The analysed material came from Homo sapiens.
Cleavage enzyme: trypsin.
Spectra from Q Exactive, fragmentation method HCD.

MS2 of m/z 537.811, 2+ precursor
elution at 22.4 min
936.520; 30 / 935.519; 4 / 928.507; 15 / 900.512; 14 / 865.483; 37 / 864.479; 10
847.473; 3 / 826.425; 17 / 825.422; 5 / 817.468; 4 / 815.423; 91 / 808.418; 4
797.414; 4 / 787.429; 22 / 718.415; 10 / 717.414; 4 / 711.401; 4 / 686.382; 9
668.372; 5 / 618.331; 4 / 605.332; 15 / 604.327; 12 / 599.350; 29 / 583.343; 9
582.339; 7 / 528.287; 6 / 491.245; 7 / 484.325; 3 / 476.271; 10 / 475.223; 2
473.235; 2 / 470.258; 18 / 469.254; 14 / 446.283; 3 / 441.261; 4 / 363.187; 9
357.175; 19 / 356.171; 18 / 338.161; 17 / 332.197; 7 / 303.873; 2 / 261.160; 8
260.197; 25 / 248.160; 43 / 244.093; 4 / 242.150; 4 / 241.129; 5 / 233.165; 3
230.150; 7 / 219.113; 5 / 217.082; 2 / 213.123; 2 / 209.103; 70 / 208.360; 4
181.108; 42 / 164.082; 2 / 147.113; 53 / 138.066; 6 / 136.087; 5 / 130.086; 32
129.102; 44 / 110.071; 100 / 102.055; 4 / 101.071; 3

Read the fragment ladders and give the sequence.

Taking the precursor at m/z 537.811 with its charge of 2+, we get a neutral mass of 1073.607 Da.

The y-ion series, read from the C-terminus, with a start of 19.018 (water plus a proton):
y1 147.113: +128.095 = K
y2 260.197: +113.084 = L/I
y4 476.271: +216.074 = a gap consistent with D + T, or E + S
y ion 817.468: +341.197 = a stretch of undetermined residues
Taking the last y ion from MH+ leaves 257.15 = a gap consistent with E + K, or R + T

We read the b series from the N-terminus, starting from a proton (1.007):
b ion 484.325: +483.318 = a stretch of undetermined residues
b ion 599.350: +115.025 = D
b ion 686.382: +87.032 = S
b ion 815.423: +129.041 = E
b ion 928.507: +113.084 = L/I
Delta mass, final b ion to full peptide (MH+ minus water): 128.10 = K

The complement of y 817.468 lies 226.17 from b 484.325: a gap consistent with L/I + L/I

These singly charged ions give only part of the sequence: <gap 257.15><gap 226.17>DSELK. L stands for leucine or isoleucine, which have the same mass.

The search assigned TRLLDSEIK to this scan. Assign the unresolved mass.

257.15 Da is TR, whose residues add up to 257.149.
226.17 Da is LL, whose residues add up to 226.168.
The whole peptide comes to 1073.608 Da, against 1073.607 measured.

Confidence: 0.99
Assigned peaks: Imm-E (102.055); y1-H2O (129.102); y1-NH3 (130.086); y1 (147.113); b2-NH3 (241.129); y2 (260.197); y4 (476.271); b4 (484.325); b5 (599.350); b6-H2O (668.372); b6 (686.382); a7 (787.429); b7-H2O (797.414); b7 (815.423); y7 (817.468); a8 (900.512); b8 (928.507)